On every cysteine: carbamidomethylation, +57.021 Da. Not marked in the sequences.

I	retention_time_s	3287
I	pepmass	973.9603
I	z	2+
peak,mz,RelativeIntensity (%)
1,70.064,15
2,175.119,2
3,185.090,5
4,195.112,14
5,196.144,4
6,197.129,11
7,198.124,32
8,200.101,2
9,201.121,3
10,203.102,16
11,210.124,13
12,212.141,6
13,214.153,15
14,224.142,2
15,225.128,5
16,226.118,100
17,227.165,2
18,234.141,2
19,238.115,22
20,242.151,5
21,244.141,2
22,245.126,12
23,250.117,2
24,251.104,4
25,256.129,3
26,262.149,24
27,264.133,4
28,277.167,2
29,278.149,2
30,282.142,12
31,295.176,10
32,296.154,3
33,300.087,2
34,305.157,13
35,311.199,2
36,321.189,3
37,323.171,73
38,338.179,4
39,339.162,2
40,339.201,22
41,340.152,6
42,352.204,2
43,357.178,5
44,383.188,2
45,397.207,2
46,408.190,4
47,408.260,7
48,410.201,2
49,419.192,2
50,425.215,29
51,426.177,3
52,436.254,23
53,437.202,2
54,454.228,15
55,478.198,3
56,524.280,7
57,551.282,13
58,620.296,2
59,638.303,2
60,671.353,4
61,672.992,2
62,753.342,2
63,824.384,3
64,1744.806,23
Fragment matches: 70.064: immonium P; 175.119: y1; 185.090: b2-H2O; 203.102: b2; 244.141: y2-H2O; 245.126: y2-NH3; 262.149: y2; 282.142: b3-H2O; 323.171: int(PPQ); 339.201: int(PQL); 357.178: int(QLD); 397.207: b4; 408.190: y3-NH3; 425.215: y3; 436.254: int(PPQL); 454.228: int(PQLD); 524.280: y4; 551.282: int(PPQLD); 671.353: y5; 824.384: y14²⁺; 1744.806: y15
Peptide candidates:
1. TTPPQLDSDGTYFVYSR | 0.99
PTMs: none
Monoisotopic mass: 1945.9058 Da
Precursor error: +0.1 ppm
Explained intensity: 48%
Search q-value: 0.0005
Order not shown by the fragments: Q5-Y12

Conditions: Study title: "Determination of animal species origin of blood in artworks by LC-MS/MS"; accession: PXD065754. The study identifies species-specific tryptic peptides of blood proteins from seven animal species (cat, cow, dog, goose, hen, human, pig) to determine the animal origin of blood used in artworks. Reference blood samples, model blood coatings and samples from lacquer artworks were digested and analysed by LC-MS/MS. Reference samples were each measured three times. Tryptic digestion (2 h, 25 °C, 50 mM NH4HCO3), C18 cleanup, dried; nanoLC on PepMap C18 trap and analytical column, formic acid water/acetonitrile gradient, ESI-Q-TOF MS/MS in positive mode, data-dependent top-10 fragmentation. Sample conditions: extract: tryptic peptide digest. Proteins were proteolysed with trypsin. Which instrument? timsTOF HT.